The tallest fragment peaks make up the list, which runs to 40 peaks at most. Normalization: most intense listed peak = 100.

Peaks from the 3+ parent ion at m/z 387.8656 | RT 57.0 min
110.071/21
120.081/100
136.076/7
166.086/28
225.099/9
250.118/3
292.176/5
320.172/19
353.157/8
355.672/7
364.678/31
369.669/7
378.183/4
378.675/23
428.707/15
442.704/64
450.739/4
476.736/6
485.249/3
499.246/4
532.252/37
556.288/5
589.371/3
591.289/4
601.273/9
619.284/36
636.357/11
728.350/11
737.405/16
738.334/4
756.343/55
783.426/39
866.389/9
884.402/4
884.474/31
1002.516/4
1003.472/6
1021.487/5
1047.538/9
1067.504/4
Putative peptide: NYTARFSRF
Confidence in the match: near certain, 99%
Calculated monoisotopic mass: 1160.5727 Da | Bond coverage: 5 of 8 | Neutral mass: 1160.575 Da | Residues the ladder does not order: A4-R5, F6-R8
Assigned peaks: 120.081: immonium F, 136.076: immonium Y, 166.086: y1, 250.118: a2, 556.288: y4, 783.426: y6, 884.474: y7, 1047.538: y8
Another precursor seems to contribute: RYPDSHQLF (3+), giving 320.172: b2, 532.252: b4, 619.284: b5, 756.343: b6, 884.402: b7

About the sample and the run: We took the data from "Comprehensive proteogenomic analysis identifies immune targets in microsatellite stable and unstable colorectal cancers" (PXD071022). Taxon: Homo sapiens. Sample details: material: primary tumor tissue (large intestine); clinical group: colorectal adenocarcinoma; extract: HLA class I peptides (W6/32 immunoprecipitation). The peptides went into the measurement without being digested by a protease. Instrument = Orbitrap Ascend.